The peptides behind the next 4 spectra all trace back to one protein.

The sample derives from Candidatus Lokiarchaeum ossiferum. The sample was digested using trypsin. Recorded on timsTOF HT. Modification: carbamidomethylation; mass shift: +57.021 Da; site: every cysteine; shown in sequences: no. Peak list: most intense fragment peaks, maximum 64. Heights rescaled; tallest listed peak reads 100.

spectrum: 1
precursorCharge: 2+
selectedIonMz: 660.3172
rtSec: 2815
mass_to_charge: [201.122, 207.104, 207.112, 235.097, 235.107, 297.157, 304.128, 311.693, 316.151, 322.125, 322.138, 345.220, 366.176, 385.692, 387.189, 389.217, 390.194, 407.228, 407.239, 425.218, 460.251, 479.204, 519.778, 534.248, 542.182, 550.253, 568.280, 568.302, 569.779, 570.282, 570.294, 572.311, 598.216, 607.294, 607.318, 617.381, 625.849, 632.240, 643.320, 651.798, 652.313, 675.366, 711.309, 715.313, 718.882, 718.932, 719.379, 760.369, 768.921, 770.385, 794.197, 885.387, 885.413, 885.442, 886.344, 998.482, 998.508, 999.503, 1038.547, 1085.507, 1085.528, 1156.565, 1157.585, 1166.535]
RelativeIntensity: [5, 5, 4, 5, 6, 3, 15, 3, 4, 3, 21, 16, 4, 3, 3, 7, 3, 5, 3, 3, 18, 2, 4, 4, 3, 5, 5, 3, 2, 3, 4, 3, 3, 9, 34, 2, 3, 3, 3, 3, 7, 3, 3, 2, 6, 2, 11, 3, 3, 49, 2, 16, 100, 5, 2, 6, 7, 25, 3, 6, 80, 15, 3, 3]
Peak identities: 345.220 = y3 +GIR | 460.251 = y4 +D | 607.318 = y5 +F | 770.385 = y6 +Y | 385.692 = y6^2+ | 885.413 = y7 +D | 998.482 = y8 +I | 1085.528 = y9 +S | 1156.565 = y10 +A | 235.107 = b2 +YA | 322.138 = b3 +S | 550.253 = b5 +ID | 569.779 = y10-H2O^2+ | 570.282 = y10-NH3^2+ | 304.128 = b3-H2O | 207.112 = a2 | 651.798 = precursor-NH3^2+ | 201.122 = SI internal | 316.151 = SID internal | 387.189 = ASID internal
Candidate peptides:
1. YASIDYFDGIR, 99%

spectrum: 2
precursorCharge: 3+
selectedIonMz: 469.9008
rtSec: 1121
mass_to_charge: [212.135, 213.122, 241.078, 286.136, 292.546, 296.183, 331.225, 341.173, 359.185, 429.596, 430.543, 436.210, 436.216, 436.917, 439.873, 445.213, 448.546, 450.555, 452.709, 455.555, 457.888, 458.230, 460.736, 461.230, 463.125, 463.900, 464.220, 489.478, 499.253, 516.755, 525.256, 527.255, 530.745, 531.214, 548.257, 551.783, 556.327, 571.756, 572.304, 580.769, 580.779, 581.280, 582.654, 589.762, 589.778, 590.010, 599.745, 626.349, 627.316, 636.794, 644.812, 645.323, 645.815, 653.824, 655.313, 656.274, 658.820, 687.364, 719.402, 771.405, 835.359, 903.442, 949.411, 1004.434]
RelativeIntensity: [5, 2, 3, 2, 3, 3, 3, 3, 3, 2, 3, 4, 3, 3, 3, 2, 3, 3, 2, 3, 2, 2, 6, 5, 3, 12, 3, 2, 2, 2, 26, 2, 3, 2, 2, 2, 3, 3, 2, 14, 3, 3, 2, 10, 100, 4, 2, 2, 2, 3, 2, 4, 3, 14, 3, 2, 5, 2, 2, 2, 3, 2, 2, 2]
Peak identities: 331.225 = y2 +RR | 460.736 = y7^2+ | 525.256 = y8^2+ +E | 589.778 = y9^2+ +E | 653.824 = y10^2+ +K | 436.216 = y10^3+ | 835.359 = b7 | 556.327 = y4-NH3 | 687.364 = y5-NH3 | 903.442 = y7-NH3 | 580.769 = y9-H2O^2+ | 644.812 = y10-H2O^2+ | 645.323 = y10-NH3^2+ | 213.122 = b2-NH3 | 463.900 = precursor-H2O^3+ | 464.220 = precursor-NH3^3+
Candidate peptides:
1. TKEESEMLERR, 99%

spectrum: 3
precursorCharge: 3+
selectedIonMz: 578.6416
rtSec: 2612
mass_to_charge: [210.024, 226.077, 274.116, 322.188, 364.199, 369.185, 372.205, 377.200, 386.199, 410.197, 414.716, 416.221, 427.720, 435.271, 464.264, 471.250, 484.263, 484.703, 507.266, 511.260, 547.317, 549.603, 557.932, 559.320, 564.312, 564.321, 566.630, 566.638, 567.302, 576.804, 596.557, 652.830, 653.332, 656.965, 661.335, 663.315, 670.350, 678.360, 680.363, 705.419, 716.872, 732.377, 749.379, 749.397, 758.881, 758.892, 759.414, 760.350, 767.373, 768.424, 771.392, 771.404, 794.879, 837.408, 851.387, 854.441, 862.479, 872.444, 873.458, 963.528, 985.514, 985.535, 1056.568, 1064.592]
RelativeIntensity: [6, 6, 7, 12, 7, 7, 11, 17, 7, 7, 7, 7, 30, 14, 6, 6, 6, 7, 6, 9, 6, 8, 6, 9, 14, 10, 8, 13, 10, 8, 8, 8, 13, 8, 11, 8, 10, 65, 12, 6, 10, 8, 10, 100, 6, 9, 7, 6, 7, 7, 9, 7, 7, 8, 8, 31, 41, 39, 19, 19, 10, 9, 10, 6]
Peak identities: 322.188 = y2 +FR | 435.271 = y3 +I | 564.312 = y4 +E | 678.360 = y5 +N | 749.397 = y6 +A | 862.479 = y7 +I | 963.528 = y8 +T | 1064.592 = y9 +T | 670.350 = b6 | 771.404 = b7 +T | 386.199 = b7^2+ | 872.444 = b8 +T | 985.535 = b9 +I | 1056.568 = b10 +A | 661.335 = y5-NH3 | 732.377 = y6-NH3 | 758.892 = y13-H2O^2+ | 653.332 = b6-NH3 | 377.200 = b7-H2O^2+ | 854.441 = b8-H2O | 427.720 = b8-H2O^2+ | 484.263 = b9-H2O^2+ | 576.804 = b11-H2O^2+
Candidate peptides:
1. AKLDNQTTIANEIFR, 99%

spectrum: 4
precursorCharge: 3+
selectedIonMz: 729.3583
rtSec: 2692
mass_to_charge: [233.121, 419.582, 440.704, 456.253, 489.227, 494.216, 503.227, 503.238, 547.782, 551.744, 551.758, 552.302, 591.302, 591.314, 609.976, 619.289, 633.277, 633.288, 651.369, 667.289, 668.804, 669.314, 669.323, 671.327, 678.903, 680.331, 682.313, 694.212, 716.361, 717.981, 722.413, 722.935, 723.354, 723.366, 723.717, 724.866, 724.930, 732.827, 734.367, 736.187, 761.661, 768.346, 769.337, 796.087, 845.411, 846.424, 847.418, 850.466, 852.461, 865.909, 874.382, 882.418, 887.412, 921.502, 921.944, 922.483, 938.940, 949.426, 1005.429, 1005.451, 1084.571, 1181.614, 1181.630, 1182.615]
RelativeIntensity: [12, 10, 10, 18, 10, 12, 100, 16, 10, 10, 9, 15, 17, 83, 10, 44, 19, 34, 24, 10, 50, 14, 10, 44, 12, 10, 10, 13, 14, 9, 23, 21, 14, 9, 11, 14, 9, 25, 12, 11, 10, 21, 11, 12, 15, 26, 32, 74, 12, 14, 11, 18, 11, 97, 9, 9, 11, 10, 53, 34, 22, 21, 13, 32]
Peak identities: 552.302 = y4 | 651.369 = y5 +V | 722.413 = y6 +A | 850.466 = y7 +Q | 921.502 = y8 +A | 1084.571 = y9 +Y | 1181.614 = y10 +P | 591.314 = y10^2+ | 671.327 = y11^2+ +C | 865.909 = y14^2+ +PYE | 456.253 = b4 | 716.361 = b6 +PY | 845.411 = b7 +E | 1005.451 = b8 +C | 503.227 = b8^2+ | 551.758 = b9^2+ +P | 633.288 = b10^2+ +Y | 668.804 = b11^2+ +A | 732.827 = b12^2+ +Q | 768.346 = b13^2+ +A | 882.418 = b15^2+ +VE | 938.940 = b16^2+ +I | 494.216 = b8-H2O^2+ | 723.354 = precursor-H2O^3+
Candidate peptides:
1. ADRIPYECPYAQAVEIYK, 99%

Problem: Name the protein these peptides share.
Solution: Tetratricopeptide repeat protein (NEF87_004034, A0ABY6HYW2).